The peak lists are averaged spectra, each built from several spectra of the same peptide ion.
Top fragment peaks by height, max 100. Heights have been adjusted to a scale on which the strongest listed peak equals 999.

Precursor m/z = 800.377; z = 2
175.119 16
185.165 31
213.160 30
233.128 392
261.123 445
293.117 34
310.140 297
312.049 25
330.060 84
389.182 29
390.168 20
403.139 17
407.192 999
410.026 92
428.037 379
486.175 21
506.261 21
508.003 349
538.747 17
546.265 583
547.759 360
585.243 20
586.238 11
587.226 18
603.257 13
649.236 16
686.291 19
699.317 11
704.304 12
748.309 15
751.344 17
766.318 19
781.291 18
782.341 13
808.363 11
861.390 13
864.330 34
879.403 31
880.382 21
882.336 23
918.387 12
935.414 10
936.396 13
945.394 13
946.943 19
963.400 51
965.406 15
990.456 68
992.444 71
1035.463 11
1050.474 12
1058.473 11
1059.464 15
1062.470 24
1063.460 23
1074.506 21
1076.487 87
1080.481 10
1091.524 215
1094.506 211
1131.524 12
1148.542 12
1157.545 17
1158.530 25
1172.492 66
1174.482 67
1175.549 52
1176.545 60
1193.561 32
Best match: IVGGYTC(cam)GANTVPYQ 99%
PTMs: carbamidomethylation on C7
Formula: C70H106N18O23S
Calculated monoisotopic mass: 1598.7399 Da
Labelled peaks: a2 185.165 | b2 213.160 | y2 310.140 | y3-H2O 389.182 | y3-NH3 390.168 | internal-C(cam)GAN 403.139 | y3 407.192 | y4 506.261 | b7 751.344 | b8 808.363 | b9-H2O 861.390 | b9 879.403 | b11-H2O 1076.487 | b12-H2O 1175.549 | b12-NH3 1176.545 | b12 1193.561

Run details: This sample is of Escherichia coli origin. Fragmentation method: HCD.